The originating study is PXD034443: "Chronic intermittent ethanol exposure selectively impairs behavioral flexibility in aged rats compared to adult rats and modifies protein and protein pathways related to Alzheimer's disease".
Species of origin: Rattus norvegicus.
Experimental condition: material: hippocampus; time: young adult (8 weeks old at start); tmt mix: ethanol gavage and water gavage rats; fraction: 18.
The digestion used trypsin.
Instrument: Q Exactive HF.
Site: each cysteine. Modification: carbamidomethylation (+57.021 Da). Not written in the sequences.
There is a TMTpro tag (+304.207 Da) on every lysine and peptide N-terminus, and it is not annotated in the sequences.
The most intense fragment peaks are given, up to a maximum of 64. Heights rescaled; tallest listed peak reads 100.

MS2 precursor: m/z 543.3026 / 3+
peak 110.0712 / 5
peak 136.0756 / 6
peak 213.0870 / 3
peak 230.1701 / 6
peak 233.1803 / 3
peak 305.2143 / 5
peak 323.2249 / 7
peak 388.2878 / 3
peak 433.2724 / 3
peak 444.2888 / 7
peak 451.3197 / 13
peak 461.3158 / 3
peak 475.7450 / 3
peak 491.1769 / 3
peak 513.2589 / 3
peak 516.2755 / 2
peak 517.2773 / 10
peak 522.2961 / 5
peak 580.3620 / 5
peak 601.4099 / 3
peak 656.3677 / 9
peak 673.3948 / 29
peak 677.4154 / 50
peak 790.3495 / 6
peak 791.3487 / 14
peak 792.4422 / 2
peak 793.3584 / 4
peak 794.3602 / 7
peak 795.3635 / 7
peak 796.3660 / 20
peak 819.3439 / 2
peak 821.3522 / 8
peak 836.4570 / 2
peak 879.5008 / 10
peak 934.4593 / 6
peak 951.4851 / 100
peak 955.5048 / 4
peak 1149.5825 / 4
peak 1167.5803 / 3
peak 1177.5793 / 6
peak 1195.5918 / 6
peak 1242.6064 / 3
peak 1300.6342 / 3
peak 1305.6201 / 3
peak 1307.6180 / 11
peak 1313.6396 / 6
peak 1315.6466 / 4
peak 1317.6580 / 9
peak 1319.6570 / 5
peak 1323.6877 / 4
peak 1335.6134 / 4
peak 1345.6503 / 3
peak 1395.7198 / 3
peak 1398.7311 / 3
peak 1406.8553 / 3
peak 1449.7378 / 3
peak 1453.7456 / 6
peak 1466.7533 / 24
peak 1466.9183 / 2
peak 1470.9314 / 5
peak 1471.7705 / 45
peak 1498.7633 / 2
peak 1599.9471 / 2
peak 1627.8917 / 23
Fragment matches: {"451.3197": "y1", "580.3620": "y2", "677.4154": "y3", "792.4422": "y4", "955.5048": "y5", "1167.5803": "y7", "461.3158": "b1", "673.3948": "b3", "836.4570": "b4", "951.4851": "b5", "1177.5793": "b7", "1149.5825": "y7-H2O", "656.3677": "b3-NH3", "934.4593": "b5-NH3", "1627.8917": "p", "213.0870": "int. PD", "491.1769": "int. PDYD", "136.0756": "Y immonium", "305.2143": "tag ion"}
Top candidate: RPDYDPEK
Match confidence: 99%
Modifications: only the fixed ones
Elemental formula: C60[13C]14H116N14[15N]4O22
Monoisotopic mass: 1626.8863 Da
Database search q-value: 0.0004
Taxon: Rattus norvegicus
Neutral mass: 1626.886 Da